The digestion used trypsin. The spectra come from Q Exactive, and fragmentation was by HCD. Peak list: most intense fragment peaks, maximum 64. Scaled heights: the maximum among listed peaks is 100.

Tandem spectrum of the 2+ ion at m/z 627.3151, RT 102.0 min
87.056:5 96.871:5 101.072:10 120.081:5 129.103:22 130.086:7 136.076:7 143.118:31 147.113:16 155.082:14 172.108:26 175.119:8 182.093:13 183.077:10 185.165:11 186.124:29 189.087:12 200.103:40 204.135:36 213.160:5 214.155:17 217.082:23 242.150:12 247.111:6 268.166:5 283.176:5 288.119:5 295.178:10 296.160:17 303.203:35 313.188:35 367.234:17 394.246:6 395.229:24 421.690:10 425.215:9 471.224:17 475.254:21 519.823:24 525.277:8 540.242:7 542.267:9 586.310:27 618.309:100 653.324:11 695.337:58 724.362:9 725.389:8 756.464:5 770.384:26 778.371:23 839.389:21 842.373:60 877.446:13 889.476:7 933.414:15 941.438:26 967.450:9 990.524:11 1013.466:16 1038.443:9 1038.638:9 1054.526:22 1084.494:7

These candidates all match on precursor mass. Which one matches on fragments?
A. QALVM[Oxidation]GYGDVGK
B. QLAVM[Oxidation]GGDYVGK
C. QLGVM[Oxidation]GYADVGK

Answer: A

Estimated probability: 99%
Labelled peaks: 147.113 [y1], 204.135 [y2], 303.203 [y3], 475.254 [y5], 695.337 [y7], 842.373 [y8], 421.690 [y8^2], 941.438 [y9], 471.224 [y9^2], 1054.526 [y10], 200.103 [b2], 313.188 [b3], 129.103 [y1-H2O], 130.086 [y1-NH3], 186.124 [y2-H2O], 778.371 [y8-CH4SO], 877.446 [y9-CH4SO], 990.524 [y10-CH4SO], 182.093 [b2-H2O], 183.077 [b2-NH3], 295.178 [b3-H2O], 296.160 [b3-NH3], 394.246 [b4-H2O], 395.229 [b4-NH3], 542.267 [b5-NH3], 933.414 [b9-H2O], 101.072 [a1], 172.108 [a2], 618.309 [precursor-H2O^2], 185.165 [LV-CO internal], 213.160 [LV internal], 247.111 [VM[Oxidation] internal], 136.076 [immonium Y]